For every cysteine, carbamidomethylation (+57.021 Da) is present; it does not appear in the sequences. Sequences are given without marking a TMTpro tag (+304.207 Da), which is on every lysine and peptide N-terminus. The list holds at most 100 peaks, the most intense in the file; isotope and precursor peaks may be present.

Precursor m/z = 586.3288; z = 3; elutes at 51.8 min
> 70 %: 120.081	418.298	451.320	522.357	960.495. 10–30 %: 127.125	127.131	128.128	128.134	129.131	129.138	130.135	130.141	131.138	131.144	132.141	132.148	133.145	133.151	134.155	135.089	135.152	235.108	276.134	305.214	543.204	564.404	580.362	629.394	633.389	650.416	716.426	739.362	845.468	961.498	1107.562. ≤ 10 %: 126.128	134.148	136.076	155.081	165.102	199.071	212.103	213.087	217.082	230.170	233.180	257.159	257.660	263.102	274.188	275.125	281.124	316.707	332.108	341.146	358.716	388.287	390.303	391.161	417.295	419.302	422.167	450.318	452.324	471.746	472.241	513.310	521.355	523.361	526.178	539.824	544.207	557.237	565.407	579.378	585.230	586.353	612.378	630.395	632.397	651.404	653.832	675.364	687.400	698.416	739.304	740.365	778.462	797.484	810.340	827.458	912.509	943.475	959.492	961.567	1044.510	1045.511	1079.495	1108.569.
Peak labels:
  120.08 imm(F)
  126.13 tag reporter
  127.13 tag reporter
  127.13 tag reporter
  128.13 tag reporter
  128.13 tag reporter
  129.13 tag reporter
  129.14 tag reporter
  130.14 tag reporter
  130.14 tag reporter
  131.14 tag reporter
  131.14 tag reporter
  132.14 tag reporter
  132.15 tag reporter
  133.15 tag reporter
  133.15 tag reporter
  134.15 tag reporter
  134.16 tag reporter
  135.15 tag reporter
  199.07 internal-SE-H2O
  212.10 internal-PN
  217.08 internal-SE
  235.11 internal-DF-CO
  263.10 internal-DF
  276.13 internal-FQ
  305.21 cleaved tag
  332.11 internal-SED
  390.30 a1
  391.16 internal-DFQ
  418.30 b1
  419.30 b1 isotope
  451.32 y1
  452.32 y1 isotope
  522.36 y2
  523.36 y2 isotope
  543.20 internal-PNSED
  544.21 internal-PNSED isotope
  629.39 b3
  630.40 b3 isotope
  633.39 y3-NH3
  650.42 y3
  698.42 b4-H2O
  716.43 b4
  797.48 y4
  827.46 b5-H2O
  845.47 b5
  912.51 y5
  943.48 b6-NH3
  960.50 b6
  961.50 b6 isotope
  1107.56 b7
  1108.57 b7 isotope
Leading candidate: LPNSEDFQAK
ID confidence: confident
PTMs: only the fixed ones | Elemental formula: C66[13C]14H127N15[15N]4O24 | Theoretical neutral mass: 1755.9652 Da | Mass error: -0.4 ppm | Backbone bonds with an ion: 8 of 9 | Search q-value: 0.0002 | Precursor neutral mass: 1755.965 Da | Residues the ladder does not order: P2-N3

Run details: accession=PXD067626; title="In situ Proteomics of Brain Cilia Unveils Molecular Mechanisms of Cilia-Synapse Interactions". Material from Mus musculus was analysed. enzyme=trypsin. Fragmentation was done with HCD.